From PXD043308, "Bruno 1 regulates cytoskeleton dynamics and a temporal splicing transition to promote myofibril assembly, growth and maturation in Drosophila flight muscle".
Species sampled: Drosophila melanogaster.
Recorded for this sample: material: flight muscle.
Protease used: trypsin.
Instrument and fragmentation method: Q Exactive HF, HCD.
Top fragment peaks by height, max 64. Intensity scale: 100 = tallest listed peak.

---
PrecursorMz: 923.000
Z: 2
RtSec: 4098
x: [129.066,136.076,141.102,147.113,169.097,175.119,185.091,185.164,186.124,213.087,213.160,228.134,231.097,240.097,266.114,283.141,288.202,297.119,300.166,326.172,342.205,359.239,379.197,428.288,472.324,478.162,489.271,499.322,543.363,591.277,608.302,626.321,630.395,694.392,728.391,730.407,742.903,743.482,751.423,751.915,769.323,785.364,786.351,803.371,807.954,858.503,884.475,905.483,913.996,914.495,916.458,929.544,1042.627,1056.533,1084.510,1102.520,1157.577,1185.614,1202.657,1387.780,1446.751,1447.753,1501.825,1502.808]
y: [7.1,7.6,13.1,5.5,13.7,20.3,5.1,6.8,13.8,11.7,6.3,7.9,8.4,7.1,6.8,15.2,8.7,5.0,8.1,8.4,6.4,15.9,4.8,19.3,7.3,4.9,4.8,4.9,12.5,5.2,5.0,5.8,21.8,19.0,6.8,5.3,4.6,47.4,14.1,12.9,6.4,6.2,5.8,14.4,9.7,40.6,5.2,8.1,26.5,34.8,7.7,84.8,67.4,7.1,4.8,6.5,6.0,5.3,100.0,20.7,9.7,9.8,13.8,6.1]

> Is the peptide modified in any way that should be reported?
Yes, modified as follows: carbamidomethylation on K5 and carbamidomethylation on C6.

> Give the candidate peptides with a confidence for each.
ETLNK[Carbamidomethyl]C[Carbamidomethyl]IADLSALALR (0.90)

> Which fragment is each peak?
1202.657 y11, 929.544 y9, 1042.627 y10, 743.482 y7, 858.503 y8, 914.495 prec-NH3^2, 913.996 prec-H2O^2, 630.395 y6, 1387.780 y12, 175.119 y1, 694.392 y12^2, 359.239 y3, 803.371 b6, 1501.825 y13, 543.363 y5, 213.087 b2-H2O, 807.954 y14^2, 288.202 y2, 326.172 b3-H2O, 231.097 b2, 300.166 int NK[Carbamidomethyl], 228.134 int LN, 916.458 b7, 472.324 y4, 1102.520 b9, 785.364 b6-H2O, 786.351 b6-NH3, 626.321 b5-NH3, 608.302 b10^2, 1084.510 b9-H2O, 742.903 y13-NH3^2

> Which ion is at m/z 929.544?
What appears at m/z 929.544 is y9, namely the last 9 residues (ADLSALALR), charge 1+.

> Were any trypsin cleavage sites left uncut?
No site was missed.

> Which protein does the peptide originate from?
ATP synthase subunit b, mitochondrial (ATPsynB, Q94516), residues 224 to 239.